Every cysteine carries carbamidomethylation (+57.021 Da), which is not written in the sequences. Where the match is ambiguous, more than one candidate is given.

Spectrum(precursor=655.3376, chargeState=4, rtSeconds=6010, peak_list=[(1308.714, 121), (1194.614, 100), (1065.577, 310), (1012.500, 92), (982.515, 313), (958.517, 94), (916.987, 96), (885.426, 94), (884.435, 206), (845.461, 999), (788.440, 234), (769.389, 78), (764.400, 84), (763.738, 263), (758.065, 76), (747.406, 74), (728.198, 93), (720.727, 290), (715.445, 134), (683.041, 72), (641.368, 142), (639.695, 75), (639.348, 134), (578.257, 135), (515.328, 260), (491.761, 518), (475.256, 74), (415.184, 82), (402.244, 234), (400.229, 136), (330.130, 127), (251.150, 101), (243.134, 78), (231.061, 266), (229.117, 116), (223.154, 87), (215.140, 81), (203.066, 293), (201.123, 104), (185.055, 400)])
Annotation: int VE-28 = 201.123, a2 = 203.066, int EL-28 = 215.140, int LH-28 = 223.154, int VE = 229.117, b2 = 231.061, int EL = 243.134, int LH = 251.150, b3 = 330.130, y3 = 400.229, y8^2 = 491.761, y16^3 = 639.348, y5 = 641.368, y17^3 = 683.041, y18^3 = 720.727, y19^3 = 763.738, y6 = 788.440, y7 = 845.461, y16^2 = 958.517, y8 = 982.515
Interpretation: DDVELMPRPLLDELHGFLQPQR (90%)
PTMs: none
Calculated mass: 2617.3323 Da
Precursor error: -4.2 ppm
Cleavages seen: 10 of 21
From protein: Torsin-4A (TOR4A, Q9NXH8)
Organism: Homo sapiens
Neutral mass: 2617.321 Da
Residues the ladder does not order: P7-L14, L18-Q19, P20-R22

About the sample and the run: The sample was sourced from Homo sapiens. Recorded for this sample: clinical group: rheumatoid arthritis; material: CD8+ T cells; method: LC-MS/MS Q Exactive. Fragmentation = HCD.